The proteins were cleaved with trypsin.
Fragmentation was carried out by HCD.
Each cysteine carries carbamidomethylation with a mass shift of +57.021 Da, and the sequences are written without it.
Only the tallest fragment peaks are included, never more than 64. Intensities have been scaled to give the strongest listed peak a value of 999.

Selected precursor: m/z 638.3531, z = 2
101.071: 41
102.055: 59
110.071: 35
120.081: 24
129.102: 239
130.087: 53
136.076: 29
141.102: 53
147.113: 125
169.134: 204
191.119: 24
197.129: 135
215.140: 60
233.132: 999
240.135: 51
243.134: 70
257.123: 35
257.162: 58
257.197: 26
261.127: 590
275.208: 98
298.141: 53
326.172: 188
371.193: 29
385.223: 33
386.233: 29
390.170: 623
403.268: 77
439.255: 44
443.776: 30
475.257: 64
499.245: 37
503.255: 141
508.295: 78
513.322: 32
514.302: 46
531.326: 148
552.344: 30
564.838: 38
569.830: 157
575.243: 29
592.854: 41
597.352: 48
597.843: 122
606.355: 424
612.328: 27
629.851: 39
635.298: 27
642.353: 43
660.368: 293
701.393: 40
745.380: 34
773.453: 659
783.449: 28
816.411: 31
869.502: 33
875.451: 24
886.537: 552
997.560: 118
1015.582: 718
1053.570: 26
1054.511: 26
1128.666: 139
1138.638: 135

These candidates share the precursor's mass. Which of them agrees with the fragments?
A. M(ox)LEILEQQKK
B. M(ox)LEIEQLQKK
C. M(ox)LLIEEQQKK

A, i.e. M(ox)LEILEQQKK.

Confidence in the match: very strong, 99%
Labelled peaks: 101.071 is Q immonium | 102.055 is E immonium | 129.102 is y1-H2O | 130.087 is y1-NH3 | 147.113 is y1 | 197.129 is b2-CH4SO | 215.140 is LE-CO internal | 233.132 is a2 | 243.134 is LE internal | 257.123 is QQ internal | 257.162 is QK internal | 257.197 is y2-H2O | 261.127 is b2 | 275.208 is y2 | 326.172 is b3-CH4SO | 371.193 is LEQ internal | 385.223 is QQK internal | 390.170 is b3 | 403.268 is y3 | 439.255 is b4-CH4SO | 443.776 is y7^2 | 475.257 is a4 | 503.255 is b4 | 508.295 is y8^2 | 514.302 is y4-NH3 | 531.326 is y4 | 552.344 is b5-CH4SO | 564.838 is y9^2 | 606.355 is p-CH4SO^2 | 642.353 is y5-H2O | 660.368 is y5 | 745.380 is b6 | 773.453 is y6 | 886.537 is y7 | 1015.582 is y8 | 1128.666 is y9